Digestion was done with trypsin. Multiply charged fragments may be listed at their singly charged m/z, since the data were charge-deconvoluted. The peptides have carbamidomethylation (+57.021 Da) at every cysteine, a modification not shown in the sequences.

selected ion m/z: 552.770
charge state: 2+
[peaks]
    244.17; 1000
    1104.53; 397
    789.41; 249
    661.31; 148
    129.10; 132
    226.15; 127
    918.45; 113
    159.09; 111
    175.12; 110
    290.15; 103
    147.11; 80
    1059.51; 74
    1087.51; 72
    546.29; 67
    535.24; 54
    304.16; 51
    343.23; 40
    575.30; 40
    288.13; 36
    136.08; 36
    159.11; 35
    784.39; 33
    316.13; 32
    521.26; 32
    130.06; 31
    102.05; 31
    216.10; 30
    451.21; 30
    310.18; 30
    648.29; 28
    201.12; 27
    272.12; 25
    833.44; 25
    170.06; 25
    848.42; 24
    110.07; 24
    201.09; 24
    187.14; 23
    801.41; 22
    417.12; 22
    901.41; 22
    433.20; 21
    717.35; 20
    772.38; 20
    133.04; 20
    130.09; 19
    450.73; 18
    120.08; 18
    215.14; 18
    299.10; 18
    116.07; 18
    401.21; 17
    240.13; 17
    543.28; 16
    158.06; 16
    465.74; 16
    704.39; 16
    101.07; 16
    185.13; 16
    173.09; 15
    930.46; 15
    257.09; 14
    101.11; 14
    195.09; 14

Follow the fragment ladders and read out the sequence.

With m/z 552.770 and charge 2+, the precursor has a neutral mass of 1103.525 Da.

From a start of water plus a proton (19.018), the y ions read from the C-terminal end:
y1 175.12: +156.10 = R
y2 304.16: +129.04 = E
y3 433.20: +129.04 = E
y4 546.29: +113.09 = L/I
y5 661.31: +115.02 = D
y6 789.41: +128.10 = K
y7 918.45: +129.04 = E
Last y -> MH+ (whole peptide): 186.08 = W

The match is the peptide WEKDIEER. Its calculated mass is 1103.525 Da. Note that the steps do not separate L from I.

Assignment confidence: firm
Assigned peaks: 101.11 -> immonium K | 102.05 -> immonium E | 159.09 -> immonium W | 175.12 -> y1 | 288.13 -> a2 | 304.16 -> y2 | 316.13 -> b2 | 433.20 -> y3 | 450.73 -> y7-H2O²⁺ | 451.21 -> y7-NH3²⁺ | 546.29 -> y4 | 661.31 -> y5 | 772.38 -> y6-NH3 | 789.41 -> y6 | 918.45 -> y7 | 1104.53 -> precursor